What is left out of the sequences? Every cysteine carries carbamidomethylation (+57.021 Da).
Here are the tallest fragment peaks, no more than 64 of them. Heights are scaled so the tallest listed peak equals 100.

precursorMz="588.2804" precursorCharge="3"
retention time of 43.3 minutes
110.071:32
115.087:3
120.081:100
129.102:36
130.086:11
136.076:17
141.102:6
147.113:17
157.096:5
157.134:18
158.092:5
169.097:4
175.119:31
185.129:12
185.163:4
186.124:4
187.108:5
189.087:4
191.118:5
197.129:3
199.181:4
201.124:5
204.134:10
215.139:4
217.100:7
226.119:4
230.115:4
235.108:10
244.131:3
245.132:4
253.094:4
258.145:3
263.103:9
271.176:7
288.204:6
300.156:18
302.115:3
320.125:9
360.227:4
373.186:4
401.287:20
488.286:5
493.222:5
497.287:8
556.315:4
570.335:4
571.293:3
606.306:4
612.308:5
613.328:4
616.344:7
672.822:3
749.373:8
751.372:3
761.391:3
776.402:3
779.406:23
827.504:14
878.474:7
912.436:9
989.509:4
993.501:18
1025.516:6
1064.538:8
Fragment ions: y1 (147.113); y2 (204.134); y4 (360.227); y5 (497.287); y6 (612.308); y7 (749.373); y8 (912.436); y9 (1025.516); y12²⁺ (672.822); b2 (263.103); b3 (320.125); y1-H2O (129.102); y1-NH3 (130.086); y2-H2O (186.124); y2-NH3 (187.108); b3-H2O (302.115); a2 (235.108); internal GV (157.096); internal TS (189.087); internal VT (201.124); internal ML (245.132); internal HD (253.094); internal GVT (258.145); immonium H (110.071); immonium F (120.081); immonium Y (136.076)
Match: FDGVTSMLYHDHGVGK - 99%
PTMs: none; Monoisotopic mass: 1761.8145 Da; Mass error: +2.8 ppm; Explained intensity: 53%; Bond coverage: 11 of 15; Organism: Oryctolagus cuniculus; Measured neutral mass: 1761.819 Da

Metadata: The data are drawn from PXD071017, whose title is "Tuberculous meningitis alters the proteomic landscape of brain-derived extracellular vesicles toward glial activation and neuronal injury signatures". The sample under study is from Oryctolagus cuniculus. Protease used: trypsin. Instrument | Orbitrap Exploris 240.